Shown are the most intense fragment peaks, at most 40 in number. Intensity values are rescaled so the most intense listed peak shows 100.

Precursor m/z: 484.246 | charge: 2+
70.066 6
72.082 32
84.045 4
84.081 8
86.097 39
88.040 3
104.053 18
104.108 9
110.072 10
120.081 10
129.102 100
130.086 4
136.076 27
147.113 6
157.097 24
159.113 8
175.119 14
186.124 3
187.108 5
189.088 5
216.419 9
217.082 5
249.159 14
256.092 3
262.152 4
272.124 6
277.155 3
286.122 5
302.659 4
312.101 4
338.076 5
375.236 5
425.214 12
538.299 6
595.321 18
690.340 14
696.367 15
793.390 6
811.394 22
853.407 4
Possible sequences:
* GVDTGLYSR, near certain, 99%
Theoretical neutral mass: 966.4771 Da; Intensity explained: 71%; Backbone bonds with an ion: 7 of 8; From protein: Adducin related protein (EmuJ_000830600, A0A068YEQ8); Location: 117-125; Protein's organism: Echinococcus multilocularis
Fragment matches: 175.119 y1 | 262.152 y2 | 425.214 y3 | 538.299 y4 | 595.321 y5 | 696.367 y6 | 811.394 y7 | 157.097 b2 | 272.124 b3 | 793.390 y7-H2O | 129.102 a2 | 189.088 int. DT-CO | 217.082 int. DT | 249.159 int. LY-CO | 277.155 int. LY | 72.082 imm. V | 86.097 imm. L/I | 88.040 imm. D | 136.076 imm. Y

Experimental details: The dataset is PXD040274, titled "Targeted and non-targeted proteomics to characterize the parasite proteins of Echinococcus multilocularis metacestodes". Species: Echinococcus multilocularis. Experimental condition: material: metacestode vesicle tissue; method: nanoLC C18, Q Exactive, data-dependent label-free. The peptides result from digestion with trypsin. Spectra were acquired by HCD fragmentation.